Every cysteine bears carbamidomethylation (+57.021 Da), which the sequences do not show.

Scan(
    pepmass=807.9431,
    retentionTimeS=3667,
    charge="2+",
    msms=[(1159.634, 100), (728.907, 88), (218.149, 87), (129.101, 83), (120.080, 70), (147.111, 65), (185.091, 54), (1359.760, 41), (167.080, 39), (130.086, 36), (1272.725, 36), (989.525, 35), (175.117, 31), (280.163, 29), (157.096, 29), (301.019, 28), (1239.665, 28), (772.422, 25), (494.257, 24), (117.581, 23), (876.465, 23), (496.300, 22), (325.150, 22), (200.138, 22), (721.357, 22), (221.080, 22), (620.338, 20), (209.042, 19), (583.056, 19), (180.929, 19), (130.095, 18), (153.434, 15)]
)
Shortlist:
* ASPSLGLLRPEFEAK [99%]
Formula: C73H119N19O22; Calculated mass: 1613.8777 Da; Stretches of unproven order: G6-L7, R9-E11, F12-E13
Peak assignments: 120.080: immonium F | 129.101: y1-18 | 130.086: y1-17 | 147.111: y1 | 157.096: int(SP-28) | 167.080: int(SP-18) | 185.091: int(SP) | 200.138: y2-18 | 218.149: y2 | 325.150: b4-18 | 494.257: y4 | 728.907: y13^2+ | 772.422: y14^2+ | 876.465: y7 | 989.525: y8 | 1159.634: y10 | 1272.725: y11 | 1359.760: y12

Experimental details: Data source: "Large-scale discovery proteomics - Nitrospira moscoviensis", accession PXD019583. Derived from Nitrospira moscoviensis. Experimental condition: run type: fraction series; strain: M-1; genome: NZ_CP011801.1; material: cells; medium: NOB mineral salts medium with nitrite; setting: membrane bioreactor, steady state; extract: soluble protein fraction, high pH reversed-phase fractionated; fraction: high pH fraction 6. Proteins were cut into peptides with trypsin. For these measurements the instrument was Q Exactive.